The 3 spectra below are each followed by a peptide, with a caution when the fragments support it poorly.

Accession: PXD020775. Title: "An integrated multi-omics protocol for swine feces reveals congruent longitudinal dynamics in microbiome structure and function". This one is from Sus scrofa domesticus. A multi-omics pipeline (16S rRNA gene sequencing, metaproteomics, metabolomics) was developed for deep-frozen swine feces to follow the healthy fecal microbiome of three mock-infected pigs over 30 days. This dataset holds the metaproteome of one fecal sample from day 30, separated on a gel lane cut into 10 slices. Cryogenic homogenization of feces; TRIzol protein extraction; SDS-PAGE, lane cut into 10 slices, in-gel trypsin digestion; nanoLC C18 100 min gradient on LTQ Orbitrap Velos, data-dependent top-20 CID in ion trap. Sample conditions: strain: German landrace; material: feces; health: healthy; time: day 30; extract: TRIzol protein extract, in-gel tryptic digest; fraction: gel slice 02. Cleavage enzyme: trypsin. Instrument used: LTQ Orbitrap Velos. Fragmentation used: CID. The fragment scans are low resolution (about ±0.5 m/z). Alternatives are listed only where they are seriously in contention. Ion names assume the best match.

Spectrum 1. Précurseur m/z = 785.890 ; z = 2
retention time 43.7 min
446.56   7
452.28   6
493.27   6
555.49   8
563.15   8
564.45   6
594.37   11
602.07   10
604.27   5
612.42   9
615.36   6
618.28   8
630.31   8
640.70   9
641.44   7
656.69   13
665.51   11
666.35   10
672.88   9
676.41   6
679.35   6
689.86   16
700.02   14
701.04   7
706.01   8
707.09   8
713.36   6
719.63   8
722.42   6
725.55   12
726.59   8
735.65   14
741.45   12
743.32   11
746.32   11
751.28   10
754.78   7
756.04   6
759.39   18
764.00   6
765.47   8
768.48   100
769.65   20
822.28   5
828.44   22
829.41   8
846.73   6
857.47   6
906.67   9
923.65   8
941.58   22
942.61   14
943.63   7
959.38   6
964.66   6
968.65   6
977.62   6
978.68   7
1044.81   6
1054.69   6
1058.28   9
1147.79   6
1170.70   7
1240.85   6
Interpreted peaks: y5 at 493.27, y6 +T at 594.37, y7 +A at 665.51, y8 +Y at 828.44, y9 +L at 941.58, y10 +I at 1054.69, y12 +AD at 1240.85, b7 at 630.31, b8 +L at 743.32, b9 +Y at 906.67, b10 +A at 977.62, y9-H2O at 923.65, b7-H2O at 612.42, b8-H2O at 725.55, b12-H2O at 1147.79, y8 isotope at 829.41, y9 isotope at 942.61
First choice: VGSSADILYATSGSSR
Reliability: 90%
Could also be: nothing close
Share of listed intensity explained: 26%

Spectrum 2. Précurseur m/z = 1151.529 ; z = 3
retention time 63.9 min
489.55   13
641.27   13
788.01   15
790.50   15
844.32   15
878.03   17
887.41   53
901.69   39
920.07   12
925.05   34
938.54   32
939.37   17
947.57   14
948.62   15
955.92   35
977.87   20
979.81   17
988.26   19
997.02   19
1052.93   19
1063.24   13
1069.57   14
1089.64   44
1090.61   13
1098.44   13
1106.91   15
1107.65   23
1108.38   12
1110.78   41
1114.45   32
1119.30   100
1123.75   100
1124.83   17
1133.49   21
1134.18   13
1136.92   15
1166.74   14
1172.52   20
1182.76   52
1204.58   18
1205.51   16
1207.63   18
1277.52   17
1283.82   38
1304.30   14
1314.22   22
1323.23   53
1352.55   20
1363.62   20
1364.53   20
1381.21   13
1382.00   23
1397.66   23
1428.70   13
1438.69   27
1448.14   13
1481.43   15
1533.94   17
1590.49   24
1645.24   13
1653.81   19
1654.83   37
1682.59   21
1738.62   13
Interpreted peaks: y8 at 887.41, y10 +SD at 1089.64, y11 +D at 1204.58, y20^2 at 1123.75, y24^2 at 1323.23, y26^3 +YK at 979.81, b10 at 1207.63, b20^2 at 1182.76, b22^2 +SD at 1283.82, b24^2 +VE at 1397.66, b29^2 at 1653.81, y24-H2O^2 at 1314.22, y20-H2O^2 or y29^3 at 1114.45, y10 isotope at 1090.61, y11 isotope at 1205.51
First choice: (pyro)-QYEIYKGTLQPDNTHSNEFDSDVEVGDLQK
Reliability: 90%
Could also be: nothing close
Share of listed intensity explained: 34%

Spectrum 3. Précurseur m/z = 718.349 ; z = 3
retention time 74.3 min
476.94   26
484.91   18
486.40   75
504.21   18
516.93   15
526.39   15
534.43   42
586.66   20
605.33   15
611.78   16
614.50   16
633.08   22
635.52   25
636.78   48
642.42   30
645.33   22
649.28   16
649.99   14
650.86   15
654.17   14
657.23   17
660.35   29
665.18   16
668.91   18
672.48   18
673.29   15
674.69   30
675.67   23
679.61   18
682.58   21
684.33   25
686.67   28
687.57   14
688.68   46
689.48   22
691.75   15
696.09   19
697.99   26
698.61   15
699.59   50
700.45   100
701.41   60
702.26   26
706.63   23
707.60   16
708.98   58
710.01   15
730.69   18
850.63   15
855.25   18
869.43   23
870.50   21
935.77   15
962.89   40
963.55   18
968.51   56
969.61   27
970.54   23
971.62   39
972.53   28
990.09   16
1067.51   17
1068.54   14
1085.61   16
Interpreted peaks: nothing assigned
First choice: unknown